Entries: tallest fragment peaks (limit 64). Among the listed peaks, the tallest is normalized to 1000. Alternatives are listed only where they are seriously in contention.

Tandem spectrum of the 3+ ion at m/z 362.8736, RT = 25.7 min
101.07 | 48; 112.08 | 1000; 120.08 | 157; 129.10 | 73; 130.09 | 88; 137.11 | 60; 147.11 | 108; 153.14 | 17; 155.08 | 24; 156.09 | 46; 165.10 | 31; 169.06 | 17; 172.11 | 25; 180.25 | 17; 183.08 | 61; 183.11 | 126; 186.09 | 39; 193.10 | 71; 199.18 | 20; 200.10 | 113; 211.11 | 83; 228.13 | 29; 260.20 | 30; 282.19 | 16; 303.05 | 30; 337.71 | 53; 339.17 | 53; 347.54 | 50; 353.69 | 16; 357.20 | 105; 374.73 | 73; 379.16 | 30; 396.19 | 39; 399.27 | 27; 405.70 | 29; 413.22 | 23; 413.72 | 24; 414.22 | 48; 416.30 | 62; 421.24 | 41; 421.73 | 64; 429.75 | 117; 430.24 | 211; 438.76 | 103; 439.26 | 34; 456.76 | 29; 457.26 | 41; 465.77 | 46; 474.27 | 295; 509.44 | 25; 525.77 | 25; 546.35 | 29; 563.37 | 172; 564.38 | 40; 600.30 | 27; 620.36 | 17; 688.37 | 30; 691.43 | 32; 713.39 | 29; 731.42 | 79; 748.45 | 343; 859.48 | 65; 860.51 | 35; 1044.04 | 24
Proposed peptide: [Acetyl]-PAQGQFRIK (99%)
Calculated mass: 1085.5982 Da
Precursor error: +0.7 ppm
Share of listed intensity explained: 78%
Protein's organism: Homo sapiens
Neutral mass: 1085.599 Da
Stretches of unproven order: none
Annotated peaks:
101.07 | 48 [Q immonium]; 112.08 | 1000 [a1]; 120.08 | 157 [F immonium]; 129.10 | 73 [y1-H2O]; 130.09 | 88 [y1-NH3]; 137.11 | 60 [none]; 147.11 | 108 [y1]; 153.14 | 17 [none]; 155.08 | 24 [none]; 156.09 | 46 [none]; 165.10 | 31 [none]; 169.06 | 17 [none]; 172.11 | 25 [internal AQ-CO]; 180.25 | 17 [none]; 183.08 | 61 [none]; 183.11 | 126 [a2]; 186.09 | 39 [internal QG]; 193.10 | 71 [b2-H2O]; 199.18 | 20 [none]; 200.10 | 113 [internal AQ]; 211.11 | 83 [b2]; 228.13 | 29 [none]; 260.20 | 30 [y2]; 282.19 | 16 [y4²⁺]; 303.05 | 30 [none]; 337.71 | 53 [y5-NH3²⁺]; 339.17 | 53 [b3]; 347.54 | 50 [none]; 353.69 | 16 [none]; 357.20 | 105 [precursor-NH3³⁺]; 374.73 | 73 [y6²⁺]; 379.16 | 30 [b4-NH3]; 396.19 | 39 [b4]; 399.27 | 27 [y3-NH3]; 405.70 | 29 [b7-NH3²⁺]; 413.22 | 23 [none]; 413.72 | 24 [none]; 414.22 | 48 [b7²⁺]; 416.30 | 62 [y3]; 421.24 | 41 [none]; 421.73 | 64 [none]; 429.75 | 117 [none]; 430.24 | 211 [y7-NH3²⁺]; 438.76 | 103 [y7²⁺]; 439.26 | 34 [none]; 456.76 | 29 [none]; 457.26 | 41 [none]; 465.77 | 46 [y8-NH3²⁺]; 474.27 | 295 [y8²⁺]; 509.44 | 25 [none]; 525.77 | 25 [none]; 546.35 | 29 [none]; 563.37 | 172 [y4]; 564.38 | 40 [none]; 600.30 | 27 [none]; 620.36 | 17 [none]; 688.37 | 30 [none]; 691.43 | 32 [y5]; 713.39 | 29 [none]; 731.42 | 79 [y6-NH3]; 748.45 | 343 [y6]; 859.48 | 65 [y7-NH3]; 860.51 | 35 [none]; 1044.04 | 24 [none]

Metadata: The sample was obtained from Homo sapiens. Cleavage enzyme: trypsin. Fragmentation type: HCD.